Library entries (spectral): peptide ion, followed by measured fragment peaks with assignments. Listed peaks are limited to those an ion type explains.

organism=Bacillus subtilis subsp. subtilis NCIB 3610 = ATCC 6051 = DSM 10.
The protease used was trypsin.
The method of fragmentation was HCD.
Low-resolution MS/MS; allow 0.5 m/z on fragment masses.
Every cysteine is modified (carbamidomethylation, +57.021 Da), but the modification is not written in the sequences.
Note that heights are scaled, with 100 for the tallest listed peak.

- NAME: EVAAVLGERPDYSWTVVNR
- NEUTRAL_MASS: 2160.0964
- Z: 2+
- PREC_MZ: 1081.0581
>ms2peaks
(201.1, 12) a2,
(211.2, 6) b2-H2O,
(229.2, 7) b2,
(272.1, 18) a3,
(282.1, 11) b3-H2O,
(289.1, 7) y2,
(300.2, 13) b3,
(353.1, 5) b4-H2O,
(371.1, 34) b4,
(372.0, 8) b4 iso1,
(388.2, 6) y3,
(442.1, 6) a5,
(452.2, 6) b5-H2O,
(470.2, 15) b5,
(471.1, 4) b5 iso1,
(487.2, 4) y4,
(588.2, 5) y5,
(696.8, 8) y11++,
(925.4, 8) b9,
(1016.9, 15) y18++,
(1024.4, 30) y8,
(1072.0, 4) prec-H2O++,
(1072.8, 100) prec-NH3++,
(1119.5, 4) b11-H2O,
(1137.5, 27) b11
Confidence: 99%

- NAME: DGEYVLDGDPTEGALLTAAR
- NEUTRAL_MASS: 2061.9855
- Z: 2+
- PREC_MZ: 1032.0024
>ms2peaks
(246.2, 6) y2,
(284.1, 6) b3-H2O,
(302.1, 67) b3,
(317.2, 9) y3,
(418.2, 14) y4,
(437.1, 8) a4,
(447.2, 5) b4-H2O,
(465.1, 38) b4,
(466.0, 4) b4 iso1,
(531.3, 9) y5,
(536.2, 9) a5,
(546.2, 7) b5-H2O,
(564.1, 19) b5,
(565.1, 4) b5 iso1,
(644.3, 7) y6,
(645.4, 3) y6 iso1,
(649.2, 3) a6,
(677.3, 4) b6,
(772.5, 26) y8,
(901.6, 5) y9,
(1099.6, 100) y11,
(1100.6, 41) y11 iso1
Confidence: 99%

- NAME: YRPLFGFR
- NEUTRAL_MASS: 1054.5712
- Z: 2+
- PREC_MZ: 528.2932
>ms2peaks
(302.1, 27) b2-H2O,
(320.3, 38) y5++,
(368.9, 31) y6++,
(400.2, 5) b3-NH3,
(417.2, 5) b3,
(441.2, 11) b7++,
(446.9, 10) y7++,
(509.2, 6) y4-NH3,
(526.2, 14) y4,
(530.3, 6) b4,
(639.2, 7) y5,
(649.2, 5) a5,
(677.2, 8) b5,
(716.3, 6) b6-H2O,
(719.2, 7) y6-NH3,
(734.2, 14) b6,
(736.3, 100) y6,
(737.3, 36) y6 iso1,
(881.3, 11) b7
Confidence: 99%